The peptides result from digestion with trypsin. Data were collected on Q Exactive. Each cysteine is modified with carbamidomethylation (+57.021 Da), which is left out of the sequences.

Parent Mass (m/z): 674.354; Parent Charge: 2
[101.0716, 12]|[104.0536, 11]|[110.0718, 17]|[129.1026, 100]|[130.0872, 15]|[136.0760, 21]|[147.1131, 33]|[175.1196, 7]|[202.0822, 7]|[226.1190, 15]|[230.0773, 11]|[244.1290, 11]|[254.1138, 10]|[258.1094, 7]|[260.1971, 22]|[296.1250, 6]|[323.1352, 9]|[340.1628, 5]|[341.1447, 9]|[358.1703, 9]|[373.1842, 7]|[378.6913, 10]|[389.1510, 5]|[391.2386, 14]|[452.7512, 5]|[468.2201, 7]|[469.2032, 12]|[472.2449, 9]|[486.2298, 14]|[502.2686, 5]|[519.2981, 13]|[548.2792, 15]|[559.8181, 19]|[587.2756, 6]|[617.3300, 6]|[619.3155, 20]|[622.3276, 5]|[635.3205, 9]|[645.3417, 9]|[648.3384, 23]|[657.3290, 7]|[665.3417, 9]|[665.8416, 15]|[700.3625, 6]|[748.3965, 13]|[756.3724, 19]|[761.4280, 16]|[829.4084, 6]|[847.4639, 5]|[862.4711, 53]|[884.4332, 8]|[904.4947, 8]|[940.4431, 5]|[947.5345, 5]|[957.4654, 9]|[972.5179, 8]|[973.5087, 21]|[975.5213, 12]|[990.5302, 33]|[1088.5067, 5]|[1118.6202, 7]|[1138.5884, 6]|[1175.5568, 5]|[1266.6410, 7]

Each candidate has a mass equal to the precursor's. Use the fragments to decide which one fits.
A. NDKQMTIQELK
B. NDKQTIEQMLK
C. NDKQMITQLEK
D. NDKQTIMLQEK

(B)
Ion matches (b and y): 11 for A, 19 for B, 9 for C and 13 for D.

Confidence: very high
Assigned peaks: 101.07 = Q immonium, 104.05 = M immonium, 129.10 = y1-H2O, 130.09 = y1-NH3, 147.11 = y1, 202.08 = a2, 230.08 = b2, 244.13 = internal DK, 258.11 = internal EQ, 260.20 = y2, 340.16 = b3-H2O, 341.14 = b3-NH3, 358.17 = b3, 389.15 = internal EQM, 391.24 = y3, 468.22 = b4-H2O, 469.20 = b4-NH3, 486.23 = b4, 502.27 = y4-NH3, 519.30 = y4, 559.82 = y9++, 587.28 = b5, 617.33 = y10++, 648.34 = y5, 665.34 = precursor-H2O++, 665.84 = precursor-NH3++, 700.36 = b6, 761.43 = y6, 829.41 = b7, 862.47 = y7, 940.44 = b8-NH3, 957.47 = b8, 972.52 = y8-H2O, 973.51 = y8-NH3, 990.53 = y8, 1088.51 = b9, 1118.62 = y9